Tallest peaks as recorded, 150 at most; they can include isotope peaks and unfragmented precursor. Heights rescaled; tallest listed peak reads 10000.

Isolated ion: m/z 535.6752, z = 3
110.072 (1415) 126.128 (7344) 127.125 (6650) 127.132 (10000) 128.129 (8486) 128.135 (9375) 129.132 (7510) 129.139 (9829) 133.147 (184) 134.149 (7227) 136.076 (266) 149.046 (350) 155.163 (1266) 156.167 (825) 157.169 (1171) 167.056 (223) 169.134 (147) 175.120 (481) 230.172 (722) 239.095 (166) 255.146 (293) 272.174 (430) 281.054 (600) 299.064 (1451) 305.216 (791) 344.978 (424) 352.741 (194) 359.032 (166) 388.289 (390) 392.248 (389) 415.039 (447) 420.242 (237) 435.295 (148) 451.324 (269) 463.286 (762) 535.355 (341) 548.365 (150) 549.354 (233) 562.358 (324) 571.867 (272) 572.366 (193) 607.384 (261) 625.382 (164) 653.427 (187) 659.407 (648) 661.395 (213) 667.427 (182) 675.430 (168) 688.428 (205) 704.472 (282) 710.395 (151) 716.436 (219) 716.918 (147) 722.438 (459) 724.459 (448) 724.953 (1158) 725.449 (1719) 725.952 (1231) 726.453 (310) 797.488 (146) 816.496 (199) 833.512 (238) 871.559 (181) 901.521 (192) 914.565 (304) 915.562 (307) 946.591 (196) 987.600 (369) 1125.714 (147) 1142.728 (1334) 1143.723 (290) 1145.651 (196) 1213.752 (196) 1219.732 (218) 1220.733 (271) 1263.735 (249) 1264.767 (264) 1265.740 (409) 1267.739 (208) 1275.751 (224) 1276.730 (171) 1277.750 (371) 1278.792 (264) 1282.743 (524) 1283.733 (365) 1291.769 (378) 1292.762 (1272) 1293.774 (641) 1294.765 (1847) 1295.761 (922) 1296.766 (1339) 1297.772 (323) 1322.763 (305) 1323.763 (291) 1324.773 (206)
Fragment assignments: {"175.12": "y1+", "272.17": "y2+", "704.47": "y3+", "352.74": "y3++", "833.51": "y4+", "1142.73": "y7+", "571.87": "y7++", "1213.75": "y8+", "607.38": "y8++", "392.25": "b1+", "463.29": "b2+", "659.41": "b4+", "667.43": "b7++", "255.15": "y2-NH3+", "816.50": "y4-NH3+", "435.30": "a2+", "871.56": "int. PVIEK(+304.21)", "305.22": "tag ion", "126.13": "reporter", "127.13": "reporter", "127.13": "reporter", "128.13": "reporter", "128.14": "reporter", "129.13": "reporter", "129.14": "reporter", "133.15": "reporter", "134.15": "reporter", "572.37": "y7++ M+1", "1143.72": "y7+ M+1"}
Suggested sequence: (+304.21)-SAPVIEK(+304.21)PR [99%]
Modified residues: a TMTpro tag on the N-terminus and a TMTpro tag on K7 | Chemical formula: C60[13C]14H127N15[15N]4O19 | Theoretical neutral mass: 1603.9907 Da | From protein: WAS/WASL-interacting protein family member 2 (Wipf2, Q6PEV3) | Species: Mus musculus | Measured neutral mass: 1604.004 Da | Order not fixed by the main ion series: P3-V4

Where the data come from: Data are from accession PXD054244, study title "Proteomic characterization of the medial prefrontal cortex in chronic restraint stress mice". The sample was prepared from Mus musculus. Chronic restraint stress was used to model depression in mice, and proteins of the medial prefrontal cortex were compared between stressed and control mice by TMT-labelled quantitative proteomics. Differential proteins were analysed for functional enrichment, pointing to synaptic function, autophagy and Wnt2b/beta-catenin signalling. Sample conditions: material: medial prefrontal cortex. Proteins were proteolysed with trypsin. Acquisition instrument: Orbitrap Fusion Lumos.